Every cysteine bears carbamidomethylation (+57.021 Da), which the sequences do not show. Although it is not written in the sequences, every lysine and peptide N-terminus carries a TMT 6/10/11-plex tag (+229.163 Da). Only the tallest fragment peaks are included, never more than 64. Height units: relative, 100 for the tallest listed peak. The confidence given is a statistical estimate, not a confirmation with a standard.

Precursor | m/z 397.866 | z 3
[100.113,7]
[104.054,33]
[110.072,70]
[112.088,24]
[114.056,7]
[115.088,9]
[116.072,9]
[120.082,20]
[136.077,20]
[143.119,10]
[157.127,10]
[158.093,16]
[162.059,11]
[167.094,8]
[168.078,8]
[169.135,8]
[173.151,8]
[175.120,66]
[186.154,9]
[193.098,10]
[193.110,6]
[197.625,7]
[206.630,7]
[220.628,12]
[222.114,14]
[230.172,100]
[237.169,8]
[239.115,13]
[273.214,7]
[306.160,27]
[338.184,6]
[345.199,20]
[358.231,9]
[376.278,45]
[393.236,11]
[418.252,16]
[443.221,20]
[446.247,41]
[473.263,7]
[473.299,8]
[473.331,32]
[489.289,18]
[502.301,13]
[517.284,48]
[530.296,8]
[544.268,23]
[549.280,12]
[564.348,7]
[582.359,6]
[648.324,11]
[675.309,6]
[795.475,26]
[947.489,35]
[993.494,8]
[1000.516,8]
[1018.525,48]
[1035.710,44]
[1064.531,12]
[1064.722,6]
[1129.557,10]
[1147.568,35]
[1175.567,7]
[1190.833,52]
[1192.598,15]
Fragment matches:
| m/z | ion |
|---|---|
| 175.12 | y1 +R |
| 306.16 | y2 +M |
| 443.22 | y3 +H |
| 222.11 | y3++ |
| 544.27 | y4 +T |
| 675.31 | y5 +M |
| 345.20 | b1 +D |
| 446.25 | b2 +T |
| 517.28 | b3 +A |
| 648.32 | b4 +M |
| 158.09 | y1-NH3 |
| 418.25 | a2 |
| 489.29 | a3 |
| 104.05 | imm M |
| 110.07 | imm H |
| 112.09 | imm R-NH3 |
| 230.17 | whole tag |
Possible sequences:
  DTAMTHMR: very high, 99%
Mods: only the fixed ones
Molecular formula: C45[13C]4H83N14[15N]O15S2
Theoretical neutral mass: 1190.5739 Da
Matched intensity: 45%
Bonds covered: 7 of 7
Protein match: Complex I NDUFA9 subunit family protein (H16_A0251, Q0KF18)
Residues: 328-335
Taxon: Cupriavidus necator
Observed mass: 1190.576 Da
Residues whose order the peaks leave open: none

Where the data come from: The sample is from Cupriavidus necator H16. Sample conditions: strain: H16; material: cells. Peptides were produced with trypsin as the protease. Acquired on Q Exactive. Processing: isotope clusters collapsed and converted to charge 1; other peaks left as measured.